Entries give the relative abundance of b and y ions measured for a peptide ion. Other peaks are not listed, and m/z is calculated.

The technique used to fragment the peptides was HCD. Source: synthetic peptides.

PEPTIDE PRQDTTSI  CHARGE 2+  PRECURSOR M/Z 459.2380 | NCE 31
<132.10, 719> y1
<219.13, 999> y2
<249.13, 150> b4^2+
<254.16, 170> b2
<299.65, 110> b5^2+
<497.25, 460> b4
<598.29, 519> b5
<699.34, 559> b6
<786.37, 400> b7

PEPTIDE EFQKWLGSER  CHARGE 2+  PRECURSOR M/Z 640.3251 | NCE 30
<175.12, 130> y1
<277.12, 60> b2
<391.19, 50> y3
<405.18, 90> b3
<438.24, 110> y7^2+
<448.22, 420> y4
<502.27, 100> y8^2+
<533.27, 30> b4
<561.30, 519> y5
<575.80, 120> y9^2+
<719.35, 70> b5
<747.38, 999> y6
<832.44, 40> b6
<875.47, 420> y7
<1003.53, 150> y8

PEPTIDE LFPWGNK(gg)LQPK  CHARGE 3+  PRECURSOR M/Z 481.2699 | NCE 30
<147.11, 40> y1
<244.17, 410> y2
<261.16, 140> b2
<372.22, 60> y3
<449.76, 10> y7^2+
<485.31, 70> y4
<542.80, 140> y8^2+
<591.32, 999> y9^2+
<664.86, 70> y10^2+
<727.45, 20> y5
<898.51, 320> y7
<1084.59, 110> y8

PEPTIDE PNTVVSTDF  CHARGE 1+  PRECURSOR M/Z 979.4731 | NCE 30
<212.10, 400> b2
<281.11, 50> y2
<313.15, 999> b3
<382.16, 30> y3
<412.22, 949> b4
<469.19, 50> y4
<511.29, 340> b5
<568.26, 60> y5
<598.32, 40> b6
<814.39, 110> b8

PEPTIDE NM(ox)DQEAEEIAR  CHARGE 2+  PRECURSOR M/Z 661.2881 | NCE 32
<175.12, 130> y1
<246.16, 220> y2
<262.09, 360> b2
<359.24, 170> y3
<377.11, 130> b3
<473.24, 20> y8^2+
<488.28, 280> y4
<505.17, 50> b4
<604.27, 30> y10^2+
<617.33, 350> y5
<634.21, 30> b5
<688.36, 739> y6
<817.41, 589> y7
<945.46, 470> y8
<1060.49, 999> y9

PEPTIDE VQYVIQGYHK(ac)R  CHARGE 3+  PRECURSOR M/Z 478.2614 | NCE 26
<175.12, 40> y1
<228.13, 380> b2
<241.65, 20> y3^2+
<345.22, 60> y2
<351.69, 50> y5^2+
<391.20, 80> b3
<415.72, 120> y6^2+
<472.26, 559> y7^2+
<482.28, 150> y3
<490.27, 20> b4
<521.79, 240> y8^2+
<603.32, 999> y9^2+
<645.35, 60> y4
<667.35, 100> y10^2+
<702.37, 380> y5
<830.43, 230> y6
<943.51, 200> y7
<1042.58, 20> y8

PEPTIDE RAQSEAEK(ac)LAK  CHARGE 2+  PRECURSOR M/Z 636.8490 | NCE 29
<147.11, 619> y1
<218.15, 729> y2
<331.23, 280> y3
<356.20, 40> b3
<471.74, 829> b8^2+
<501.34, 220> y4
<528.28, 140> b9^2+
<563.80, 50> b10^2+
<572.28, 160> b5
<643.32, 120> b6
<701.42, 60> y6
<772.36, 509> b7
<917.49, 40> y8
<942.46, 999> b8
<1055.55, 899> b9
<1126.59, 869> b10

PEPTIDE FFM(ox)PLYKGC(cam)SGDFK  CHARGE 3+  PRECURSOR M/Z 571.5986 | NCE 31
<147.11, 200> y1
<294.18, 599> y2
<295.14, 240> b2
<409.21, 10> y3
<442.18, 160> b3
<449.71, 30> y8^2+
<466.23, 20> y4
<531.24, 160> y9^2+
<553.26, 60> y5
<587.78, 90> y10^2+
<636.31, 999> y11^2+
<709.83, 360> y12^2+
<713.29, 30> y6
<770.31, 280> y7
<783.36, 90> y13^2+
<898.41, 110> y8
<1061.47, 190> y9
<1174.56, 40> y10
<1271.61, 50> y11

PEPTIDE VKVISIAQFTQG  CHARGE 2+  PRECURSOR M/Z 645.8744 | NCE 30
<204.10, 999> y2
<228.17, 559> b2
<305.15, 679> y3
<327.24, 380> b3
<420.27, 90> b8^2+
<440.32, 519> b4
<452.21, 290> y4
<527.36, 220> b5
<544.33, 140> b10^2+
<580.27, 110> y5
<640.44, 509> b6
<651.31, 200> y6
<711.48, 280> b7
<839.53, 599> b8
<851.43, 50> y8
<986.60, 400> b9
<1087.65, 310> b10

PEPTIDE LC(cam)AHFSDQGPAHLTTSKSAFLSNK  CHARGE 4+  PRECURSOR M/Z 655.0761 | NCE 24
<147.11, 368> y1
<261.16, 105> y2
<274.12, 631> b2
<345.16, 263> b3
<348.19, 210> y3
<383.71, 105> y7^2+
<461.27, 368> y4
<478.60, 158> y13^3+
<480.21, 158> b8^2+
<482.22, 210> b4
<534.63, 315> y15^3+
<553.63, 526> y16^3+
<575.27, 158> b16^3+
<592.32, 210> y11^2+
<596.32, 683> y17^3+
<608.34, 631> y5
<617.97, 158> b17^3+
<629.29, 368> b5
<634.66, 315> y18^3+
<648.86, 263> y12^2+
<661.29, 368> b12^2+
<663.67, 158> y19^3+
<670.65, 210> b19^3+
<679.38, 315> y6
<712.70, 263> y20^3+
<717.39, 946> y13^2+
<757.37, 263> b21^3+
<758.38, 631> y21^3+
<766.41, 999> y7
<768.36, 263> b14^2+
<782.06, 946> y22^3+
<786.38, 263> b22^3+
<818.88, 315> b15^2+
<824.40, 263> b23^3+
<829.95, 368> y16^2+
<831.35, 631> b7
<835.40, 421> y23^3+
<862.40, 421> b16^2+
<926.44, 368> b17^2+
<995.01, 158> y19^2+
<1016.43, 105> b9
<1068.54, 158> y20^2+
<1113.48, 158> b10

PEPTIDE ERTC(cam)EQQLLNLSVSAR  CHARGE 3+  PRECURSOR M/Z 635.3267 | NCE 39
<175.12, 340> y1
<246.16, 60> y2
<286.15, 90> b2
<333.19, 190> y3
<338.64, 50> b5^2+
<387.20, 40> b3
<402.67, 100> b6^2+
<432.26, 260> y4
<466.70, 120> b7^2+
<519.29, 819> y5
<523.24, 60> b8^2+
<547.23, 190> b4
<632.37, 370> y6
<676.27, 529> b5
<746.42, 999> y7
<804.33, 410> b6
<859.50, 539> y8
<932.39, 659> b7
<972.58, 150> y9
<1045.47, 240> b8
<1100.64, 40> y10
<1158.56, 40> b9
<1272.60, 50> b10